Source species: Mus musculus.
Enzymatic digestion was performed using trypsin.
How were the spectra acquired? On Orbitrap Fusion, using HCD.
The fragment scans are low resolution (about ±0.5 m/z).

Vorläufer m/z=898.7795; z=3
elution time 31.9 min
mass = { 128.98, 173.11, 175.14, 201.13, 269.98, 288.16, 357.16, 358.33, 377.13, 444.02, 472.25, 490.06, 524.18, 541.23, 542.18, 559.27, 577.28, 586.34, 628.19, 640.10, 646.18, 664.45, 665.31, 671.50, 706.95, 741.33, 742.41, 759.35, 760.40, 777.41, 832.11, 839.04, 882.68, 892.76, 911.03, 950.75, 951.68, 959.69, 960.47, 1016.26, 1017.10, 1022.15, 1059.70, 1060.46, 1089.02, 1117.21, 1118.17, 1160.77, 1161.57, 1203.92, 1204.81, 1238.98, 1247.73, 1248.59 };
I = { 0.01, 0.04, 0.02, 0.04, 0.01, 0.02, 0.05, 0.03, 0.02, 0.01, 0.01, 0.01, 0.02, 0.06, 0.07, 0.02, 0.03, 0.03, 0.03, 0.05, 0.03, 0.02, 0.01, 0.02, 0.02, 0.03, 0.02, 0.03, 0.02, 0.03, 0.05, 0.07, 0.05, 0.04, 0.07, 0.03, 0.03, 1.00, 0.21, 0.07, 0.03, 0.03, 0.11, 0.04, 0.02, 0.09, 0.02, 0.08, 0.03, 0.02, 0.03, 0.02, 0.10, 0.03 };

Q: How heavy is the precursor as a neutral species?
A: Multiplying (m/z − 1.00728) by 3 gives a neutral mass of 2693.317 Da.

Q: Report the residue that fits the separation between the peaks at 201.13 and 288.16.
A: The separation is 87.03, consistent with serine (S) at residue mass 87.03.

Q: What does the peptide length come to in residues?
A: 26 amino acid residues.

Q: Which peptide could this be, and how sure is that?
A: SLSSSDSLPGSPTHGLPARSPTHSYR
Certainty: 0.99

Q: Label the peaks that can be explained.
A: 173.11 a2; 175.14 y1; 201.13 b2; 288.16 b3; 357.16 b4-H2O; 559.27 b6-H2O; 577.28 b6; 586.34 y10^2+; 671.50 y12^2+; 759.35 b8-H2O; 777.41 b8; 839.04 y15^2+; 882.68 y16^2+; 911.03 y17^2+; 959.69 y18^2+; 1059.70 y20^2+; 1117.21 y21^2+; 1160.77 y22^2+; 1247.73 y24^2+

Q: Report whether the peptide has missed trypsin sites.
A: Yes, 1: after R19.

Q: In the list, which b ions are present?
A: b2, b3, b6 and b8.

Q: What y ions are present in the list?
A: y1, y10, y12, y15, y16, y17, y18, y20, y21, y22 and y24.